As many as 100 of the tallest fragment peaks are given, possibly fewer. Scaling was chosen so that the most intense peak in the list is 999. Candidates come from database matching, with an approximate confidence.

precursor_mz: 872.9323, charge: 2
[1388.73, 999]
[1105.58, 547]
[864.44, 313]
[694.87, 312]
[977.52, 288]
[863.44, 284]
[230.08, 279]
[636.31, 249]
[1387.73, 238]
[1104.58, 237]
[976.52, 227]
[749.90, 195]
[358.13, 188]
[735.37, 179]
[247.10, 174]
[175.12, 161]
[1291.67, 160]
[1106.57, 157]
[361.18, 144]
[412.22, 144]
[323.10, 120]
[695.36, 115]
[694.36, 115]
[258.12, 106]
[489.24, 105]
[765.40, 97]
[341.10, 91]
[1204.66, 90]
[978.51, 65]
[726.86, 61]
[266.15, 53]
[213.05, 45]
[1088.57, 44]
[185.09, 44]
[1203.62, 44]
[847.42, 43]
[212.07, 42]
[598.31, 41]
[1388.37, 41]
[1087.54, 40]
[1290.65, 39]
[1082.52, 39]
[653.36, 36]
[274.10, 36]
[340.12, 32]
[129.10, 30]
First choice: DNQPSVQIQVFQGER (high)
Chemical formula: C74H117N23O26 | Calculated mass: 1743.8540 Da | Error: -2.3 ppm | Backbone bonds with an ion: 10 of 14 | From protein: Chaperone protein DnaK (dnaK, A0A9R0P7W7) | Protein's organism: Amycolatopsis mediterranei | Precursor neutral mass: 1743.850 Da | Termini: one end was not made by the enzyme | Order not shown by the fragments: D1-N2, P4-V6, G13-E14
Peak assignments: {"175.12": "y1", "361.18": "y3", "489.24": "y4", "636.31": "y5", "735.37": "y6", "863.44": "y7", "976.52": "y8", "1104.58": "y9", "1387.73": "y12", "694.36": "y12^2", "230.08": "b2", "358.13": "b3", "1087.54": "y9-17", "212.07": "b2-18", "213.05": "b2-17", "340.12": "b3-18", "341.10": "b3-17", "185.09": "internal PS", "412.22": "internal QPSV", "653.36": "internal PSVQIQ", "864.44": "y7 M+1"}

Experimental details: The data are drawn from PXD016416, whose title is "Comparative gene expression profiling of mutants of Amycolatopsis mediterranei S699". The sample under study is from Amycolatopsis mediterranei S699. Sample details: material: cells. The sample was digested using trypsin. Acquired on Q Exactive.